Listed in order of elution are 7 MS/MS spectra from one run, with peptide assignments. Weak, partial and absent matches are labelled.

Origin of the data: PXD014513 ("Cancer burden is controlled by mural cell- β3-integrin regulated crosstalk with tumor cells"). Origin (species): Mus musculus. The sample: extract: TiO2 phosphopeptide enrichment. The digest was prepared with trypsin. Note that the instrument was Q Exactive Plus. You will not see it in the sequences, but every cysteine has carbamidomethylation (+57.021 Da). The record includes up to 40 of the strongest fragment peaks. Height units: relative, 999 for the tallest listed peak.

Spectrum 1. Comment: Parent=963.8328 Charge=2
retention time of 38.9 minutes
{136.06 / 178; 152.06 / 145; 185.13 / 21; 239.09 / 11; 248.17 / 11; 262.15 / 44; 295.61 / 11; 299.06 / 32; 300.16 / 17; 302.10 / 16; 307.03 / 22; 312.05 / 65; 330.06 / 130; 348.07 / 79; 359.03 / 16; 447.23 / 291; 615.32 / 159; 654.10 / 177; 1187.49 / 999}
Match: LADDEGDS(ph)DSES(ph)VGQSR [50%] / LADDEGDSDS(ph)ES(ph)VGQSR [25%] / LADDEGDS(ph)DS(ph)ESVGQSR [10%]
Interpreted peaks (first sequence): y2 = 262.15 | y4 = 447.23 | b2 = 185.13 | b3 = 300.16 | y6-H3PO4 = 615.32 | internal ADD = 302.10

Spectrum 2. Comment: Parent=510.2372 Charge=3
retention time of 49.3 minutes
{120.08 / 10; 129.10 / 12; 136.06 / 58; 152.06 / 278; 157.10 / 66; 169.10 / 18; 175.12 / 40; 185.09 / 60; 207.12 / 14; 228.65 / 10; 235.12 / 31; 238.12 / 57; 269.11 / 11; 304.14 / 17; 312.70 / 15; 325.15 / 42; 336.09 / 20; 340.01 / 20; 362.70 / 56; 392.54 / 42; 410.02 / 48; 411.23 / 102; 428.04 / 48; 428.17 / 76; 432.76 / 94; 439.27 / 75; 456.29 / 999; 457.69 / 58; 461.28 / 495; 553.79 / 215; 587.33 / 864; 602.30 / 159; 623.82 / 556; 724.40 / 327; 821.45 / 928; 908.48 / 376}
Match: SPAS(ph)PTSPHMPALR [95%]
Error: -0.5 ppm
Cleavages seen: 8 of 13
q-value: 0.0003
Interpreted peaks: y1 = 175.12 | y4 = 456.29 | y4++ = 228.65 | y5 = 587.33 | y6 = 724.40 | y6++ = 362.70 | y7 = 821.45 | y7++ = 411.23 | y8 = 908.48 | y10++ = 553.79 | b2 = 185.09 | y4-NH3 = 439.27 | y12-H3PO4++ = 623.82 | b3-H2O = 238.12 | b4-H3PO4 = 325.15 | a2 = 157.10 | internal PA = 169.10 | internal PH-CO = 207.12 | internal PH = 235.12 | internal HM = 269.11 | internal PAS(ph) = 336.09

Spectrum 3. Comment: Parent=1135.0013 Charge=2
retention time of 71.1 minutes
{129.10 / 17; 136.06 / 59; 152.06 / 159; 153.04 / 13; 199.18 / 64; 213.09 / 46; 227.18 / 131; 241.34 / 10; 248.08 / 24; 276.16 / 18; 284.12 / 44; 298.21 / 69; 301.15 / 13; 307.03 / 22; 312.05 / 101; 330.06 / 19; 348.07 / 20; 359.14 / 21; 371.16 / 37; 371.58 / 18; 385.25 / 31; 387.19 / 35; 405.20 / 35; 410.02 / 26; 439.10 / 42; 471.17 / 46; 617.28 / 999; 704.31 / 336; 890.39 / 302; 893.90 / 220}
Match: LLASPDAS(ph)TLENSWSPDEEK [35%] / LLASPDASTLENS(ph)WSPDEEK [25%] / LLASPDAST(ph)LENSWSPDEEK [20%]
Interpreted peaks (first sequence): y2 = 276.16 | y3 = 405.20 | y5 = 617.28 | y6 = 704.31 | y7 = 890.39 | b2 = 227.18 | b3 = 298.21 | b4 = 385.25 | y1-H2O = 129.10 | y3-H2O = 387.19 | y16-H3PO4++ = 893.90 | a2 = 199.18 | internal PD = 213.09 | internal PDA = 284.12 | internal ASPD = 371.16 | internal PDEE = 471.17

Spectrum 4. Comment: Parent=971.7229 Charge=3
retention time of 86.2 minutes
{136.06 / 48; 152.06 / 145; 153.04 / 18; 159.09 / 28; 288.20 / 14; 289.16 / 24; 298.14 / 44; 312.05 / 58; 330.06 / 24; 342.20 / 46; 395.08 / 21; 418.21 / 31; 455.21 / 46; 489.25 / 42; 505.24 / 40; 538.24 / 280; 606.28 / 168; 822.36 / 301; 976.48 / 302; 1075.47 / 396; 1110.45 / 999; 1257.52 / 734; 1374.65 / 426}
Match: TSAFS(ph)PPGSCTPAEWFCQTDTSENR [50%] / TS(ph)AFSPPGSCTPAEWFCQTDTSENR [15%] / TSAFSPPGSCT(ph)PAEWFCQTDTSENR [10%] / T(ph)SAFSPPGSCTPAEWFCQTDTSENR [5%]
Interpreted peaks (first sequence): y2 = 289.16 | y3 = 418.21 | y4 = 505.24 | y5 = 606.28 | y7 = 822.36 | y9 = 1110.45 | y10 = 1257.52 | b11-H3PO4 = 1075.47 | internal PAE = 298.14 | immonium W = 159.09

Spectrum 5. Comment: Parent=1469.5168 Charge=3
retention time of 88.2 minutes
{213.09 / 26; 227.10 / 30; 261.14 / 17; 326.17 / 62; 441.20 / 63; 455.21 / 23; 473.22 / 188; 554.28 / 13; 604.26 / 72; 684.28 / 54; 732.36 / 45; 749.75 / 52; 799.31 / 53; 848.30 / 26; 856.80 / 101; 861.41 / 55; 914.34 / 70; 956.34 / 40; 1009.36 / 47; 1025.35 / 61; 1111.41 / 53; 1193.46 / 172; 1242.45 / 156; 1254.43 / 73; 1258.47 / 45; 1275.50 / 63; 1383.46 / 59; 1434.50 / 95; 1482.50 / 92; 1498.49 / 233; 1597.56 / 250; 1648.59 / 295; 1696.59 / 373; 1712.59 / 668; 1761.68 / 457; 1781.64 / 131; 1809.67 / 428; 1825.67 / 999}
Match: FSEM(ox)MDHMGGDEDVDLPEVDGADDDS(ph)QDS(ph)DDEKMPDLE [35%] / FSEMM(ox)DHMGGDEDVDLPEVDGADDDS(ph)QDS(ph)DDEKMPDLE [30%] / FSEMMDHM(ox)GGDEDVDLPEVDGADDDS(ph)QDS(ph)DDEKMPDLE [25%]
Interpreted peaks (first sequence): y2 = 261.14 | y4 = 473.22 | y5 = 604.26 | y6 = 732.36 | y7 = 861.41 | b8 = 1025.35 | b11 = 1254.43 | b12 = 1383.46 | b13 = 1498.49 | b13++ = 749.75 | b14 = 1597.56 | b15 = 1712.59 | b15++ = 856.80 | b16 = 1825.67 | y4-H2O = 455.21 | y11-H3PO4 = 1275.50 | y22-H3PO4++ = 1242.45 | b13-CH4SO = 1434.50 | b15-CH4SO = 1648.59 | b16-CH4SO = 1761.68 | internal PD = 213.09 | internal PE = 227.10 | internal DLP = 326.17 | internal PEVD = 441.20

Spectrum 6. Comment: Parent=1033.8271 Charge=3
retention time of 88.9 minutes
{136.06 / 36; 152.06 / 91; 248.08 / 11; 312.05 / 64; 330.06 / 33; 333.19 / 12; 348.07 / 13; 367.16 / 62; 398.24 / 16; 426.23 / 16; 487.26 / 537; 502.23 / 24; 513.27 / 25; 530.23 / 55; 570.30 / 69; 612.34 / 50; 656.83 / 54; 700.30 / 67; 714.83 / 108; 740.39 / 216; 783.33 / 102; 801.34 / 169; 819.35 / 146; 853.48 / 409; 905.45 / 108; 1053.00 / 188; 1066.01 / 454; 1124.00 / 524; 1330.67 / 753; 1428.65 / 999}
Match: VALGDGVQLPPGDYSTTPGGTLFSTT(ph)PGGTR [75%] / VALGDGVQLPPGDYSTTPGGTLFS(ph)TTPGGTR [10%]
Interpreted peaks (first sequence): y3 = 333.19 | y5 = 487.26 | y14 = 1428.65 | y14++ = 714.83 | y22++ = 1124.00 | b6 = 513.27 | b7 = 612.34 | b8 = 740.39 | b9 = 853.48 | y6-H3PO4 = 570.30 | y9-H3PO4 = 905.45 | y14-H3PO4 = 1330.67 | internal PPGD = 367.16 | internal GVQL = 398.24 | internal PGGTL = 426.23

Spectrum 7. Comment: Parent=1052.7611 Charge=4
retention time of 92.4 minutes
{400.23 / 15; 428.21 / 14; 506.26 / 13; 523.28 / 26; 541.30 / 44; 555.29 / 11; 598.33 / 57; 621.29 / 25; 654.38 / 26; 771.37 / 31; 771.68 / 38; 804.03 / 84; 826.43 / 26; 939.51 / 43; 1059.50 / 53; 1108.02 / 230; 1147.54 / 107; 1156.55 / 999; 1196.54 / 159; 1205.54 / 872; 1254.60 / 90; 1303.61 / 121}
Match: EALNIIGDISTSTVSTPVPPPVDDTWLQNTSGHS(ph)PTPQR [60%] / EALNIIGDISTSTVSTPVPPPVDDTWLQNTS(ph)GHSPTPQR [15%] / EALNIIGDISTSTVSTPVPPPVDDTWLQNT(ph)SGHSPTPQR [5%]
Interpreted peaks (first sequence): y3 = 400.23 | y5 = 598.33 | y20+++ = 771.68 | y21++ = 1205.54 | y21+++ = 804.03 | y23++ = 1303.61 | b4 = 428.21 | b5 = 541.30 | b6 = 654.38 | b8 = 826.43 | b9 = 939.51 | y19-H3PO4++ = 1059.50 | y21-H3PO4++ = 1156.55 | y21-H2O++ = 1196.54 | b5-H2O = 523.28 | internal PPPVD = 506.26 | internal PPPVDD = 621.29